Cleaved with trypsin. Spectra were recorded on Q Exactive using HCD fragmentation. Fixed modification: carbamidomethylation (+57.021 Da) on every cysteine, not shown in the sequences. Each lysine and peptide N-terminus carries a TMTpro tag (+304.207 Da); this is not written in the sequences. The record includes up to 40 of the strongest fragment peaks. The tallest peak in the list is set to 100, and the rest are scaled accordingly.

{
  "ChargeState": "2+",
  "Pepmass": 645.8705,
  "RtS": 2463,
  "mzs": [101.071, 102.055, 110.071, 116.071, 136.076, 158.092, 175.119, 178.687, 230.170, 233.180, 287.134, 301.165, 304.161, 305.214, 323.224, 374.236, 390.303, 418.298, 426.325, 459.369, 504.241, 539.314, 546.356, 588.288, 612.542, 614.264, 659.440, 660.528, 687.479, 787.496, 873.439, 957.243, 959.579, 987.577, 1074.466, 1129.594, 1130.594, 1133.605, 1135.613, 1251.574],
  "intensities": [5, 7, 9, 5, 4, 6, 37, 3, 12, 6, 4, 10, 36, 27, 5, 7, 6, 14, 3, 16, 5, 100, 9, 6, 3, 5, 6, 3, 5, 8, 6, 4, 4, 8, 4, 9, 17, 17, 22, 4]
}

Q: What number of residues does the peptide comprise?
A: The peptide has 8 residues.

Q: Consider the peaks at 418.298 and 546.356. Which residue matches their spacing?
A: That is a gap of 128.058, so it matches glutamine (Q) (residue mass 128.059).

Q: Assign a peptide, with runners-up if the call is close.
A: LQLQAEER - confident

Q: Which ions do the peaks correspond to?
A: {"101.07": "Q immonium", "102.06": "E immonium", "158.09": "y1-NH3", "175.12": "y1", "287.13": "y2-NH3", "304.16": "y2", "305.21": "intact tag", "390.30": "a1", "418.30": "b1", "504.24": "y4", "546.36": "b2", "659.44": "b3", "787.50": "b4", "873.44": "y7", "959.58": "a6", "987.58": "b6"}

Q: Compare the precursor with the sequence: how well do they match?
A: Theory gives m/z 645.8705; the error is then 0.0 ppm.

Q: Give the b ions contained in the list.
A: b1, b2, b3, b4 and b6.

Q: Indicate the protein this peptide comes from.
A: Fibroblast growth factor 2 (FGF2, P09038), residues 195 to 202.